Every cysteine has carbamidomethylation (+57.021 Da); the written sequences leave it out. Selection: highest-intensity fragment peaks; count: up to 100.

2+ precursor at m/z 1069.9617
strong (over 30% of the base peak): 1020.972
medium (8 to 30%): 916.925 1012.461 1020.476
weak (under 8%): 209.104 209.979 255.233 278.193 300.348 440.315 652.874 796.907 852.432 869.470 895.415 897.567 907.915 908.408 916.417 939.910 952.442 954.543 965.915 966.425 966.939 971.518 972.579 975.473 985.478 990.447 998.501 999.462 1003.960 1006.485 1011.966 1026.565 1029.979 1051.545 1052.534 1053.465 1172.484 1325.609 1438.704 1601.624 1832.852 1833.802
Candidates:
#1 HAPHCLS(+79.97)EEEGEQDR(+6.02)PR(+6.02) (0.99)
Elemental formula: C70[13C]12H128N29O34PS | Bonds covered: 5 of 16 | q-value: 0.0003 | From protein: DnaJ homolog subfamily B member 6 (DNAJB6, O75190) | Organism: Homo sapiens | Order not shown by the fragments: H1-A2, P3-E9, G11-D14, P16-R17
Interpreted peaks: 278.193 [y2], 440.315 [y3], 869.470 [y7], 998.501 [y8], 965.915 [y15^2+], 209.104 [b2], 852.432 [y7-NH3], 1325.609 [y11-H3PO4], 1438.704 [y12-H3PO4], 1832.852 [y15-H3PO4], 916.925 [y15-H3PO4^2+], 952.442 [y16-H3PO4^2+], 1172.484 [b10-H3PO4], 1601.624 [b14-H3PO4], 1020.972 [precursor-H3PO4^2+], 966.425 [y15^2+ 13C]

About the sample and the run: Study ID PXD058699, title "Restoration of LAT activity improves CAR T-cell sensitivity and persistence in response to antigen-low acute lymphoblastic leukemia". The sample originates from Homo sapiens. The sample: strain: Jurkat (CD22BBz CAR clone) co-incubated with NALM6; material: cells; time: 15 min co-incubation; extract: phosphopeptides (TiO2 and Fe-NTA enrichment); fraction: high pH fraction 11. Digestion was done with trypsin. Note that the data were acquired on Q Exactive HF-X with HCD fragmentation.